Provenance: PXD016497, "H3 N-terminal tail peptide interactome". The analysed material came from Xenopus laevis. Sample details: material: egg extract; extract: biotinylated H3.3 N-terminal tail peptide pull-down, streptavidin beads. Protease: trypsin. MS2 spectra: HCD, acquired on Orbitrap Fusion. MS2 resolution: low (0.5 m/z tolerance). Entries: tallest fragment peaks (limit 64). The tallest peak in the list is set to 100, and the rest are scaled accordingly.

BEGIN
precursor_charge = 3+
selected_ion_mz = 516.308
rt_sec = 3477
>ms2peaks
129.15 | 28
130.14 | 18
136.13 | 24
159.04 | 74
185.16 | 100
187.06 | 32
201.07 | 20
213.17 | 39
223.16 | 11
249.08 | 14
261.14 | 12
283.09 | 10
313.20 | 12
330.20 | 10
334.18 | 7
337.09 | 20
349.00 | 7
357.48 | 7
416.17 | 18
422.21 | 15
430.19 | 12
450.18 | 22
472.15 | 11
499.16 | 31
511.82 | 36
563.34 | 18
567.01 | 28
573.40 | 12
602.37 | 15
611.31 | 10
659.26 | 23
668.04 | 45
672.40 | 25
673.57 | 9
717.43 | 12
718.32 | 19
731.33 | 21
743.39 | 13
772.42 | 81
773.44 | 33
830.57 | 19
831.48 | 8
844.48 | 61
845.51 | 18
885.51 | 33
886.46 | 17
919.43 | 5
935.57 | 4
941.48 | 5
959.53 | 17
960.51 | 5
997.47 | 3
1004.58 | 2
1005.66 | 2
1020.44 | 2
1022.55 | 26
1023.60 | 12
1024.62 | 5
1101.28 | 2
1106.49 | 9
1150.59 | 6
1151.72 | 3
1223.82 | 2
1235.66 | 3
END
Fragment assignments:
y(3): 416.17
y(5): 659.26
y(5)++: 330.20
y(6): 772.42
y(7): 885.51
y(8): 1022.55
y(8)++: 511.82
y(9): 1150.59
y(10)++: 611.31
y(11)++: 668.04
y(12)++: 717.43
b(2): 213.17
y(8)-H2O: 1004.58
y(10)-H2O++: 602.37
a(2): 185.16
y(6) M+1: 773.44
y(7) M+1: 886.46
y(8) M+1: 1023.60
y(9) M+1: 1151.72
Likeliest peptide: LVLAQHILQDIQR
Confidence: 0.99
Could also be: none found
PTMs: none; Formula: C69H119N21O19; Explained intensity: 43%; Bonds covered: 9 of 12; Observed mass: 1545.902 Da; Order not shown by the fragments: Q9-D10, I11-R13